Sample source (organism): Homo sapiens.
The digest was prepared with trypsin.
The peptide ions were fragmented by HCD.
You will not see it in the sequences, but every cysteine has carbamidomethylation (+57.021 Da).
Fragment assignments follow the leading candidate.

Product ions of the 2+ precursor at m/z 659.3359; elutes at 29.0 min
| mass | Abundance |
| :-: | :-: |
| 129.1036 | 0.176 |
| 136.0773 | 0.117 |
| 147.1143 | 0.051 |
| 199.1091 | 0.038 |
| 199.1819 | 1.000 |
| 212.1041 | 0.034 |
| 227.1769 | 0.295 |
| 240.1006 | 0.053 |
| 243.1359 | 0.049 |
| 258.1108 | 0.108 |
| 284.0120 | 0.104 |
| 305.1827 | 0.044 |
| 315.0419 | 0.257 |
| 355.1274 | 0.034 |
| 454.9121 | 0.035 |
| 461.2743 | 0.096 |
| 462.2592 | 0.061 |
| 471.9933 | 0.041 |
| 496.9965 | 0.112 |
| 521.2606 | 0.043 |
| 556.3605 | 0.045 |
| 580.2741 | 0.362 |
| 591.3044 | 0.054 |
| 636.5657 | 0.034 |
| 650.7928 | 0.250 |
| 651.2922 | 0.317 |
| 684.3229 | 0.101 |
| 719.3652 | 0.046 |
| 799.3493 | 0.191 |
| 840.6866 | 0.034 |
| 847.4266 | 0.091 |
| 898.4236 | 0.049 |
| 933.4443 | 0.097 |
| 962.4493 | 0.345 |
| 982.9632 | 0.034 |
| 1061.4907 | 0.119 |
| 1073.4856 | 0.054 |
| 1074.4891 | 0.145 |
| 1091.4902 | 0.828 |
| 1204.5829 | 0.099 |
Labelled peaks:
- 147.11: y1
- 462.26: y4
- 591.30: y5
- 719.37: y6
- 847.43: y7
- 962.45: y8
- 1091.49: y9
- 1204.58: y10
- 227.18: b2
- 129.10: y1-H2O
- 1073.49: y9-H2O
- 199.18: a2
- 240.10: int(QE-H2O)
- 243.14: int(IE)
- 258.11: int(QE)
Likeliest peptide: IIEDQQESLN[Deamidated]K
Match confidence: good, 95%
Calculated monoisotopic mass: 1316.6460 Da
Error: +8.5 ppm
Intensity explained: 55%
Backbone bonds with an ion: 8 of 10
Protein match: Lupus La protein (SSB, P05455)
Residues: 318-328
Species: Homo sapiens
Precursor neutral mass: 1316.657 Da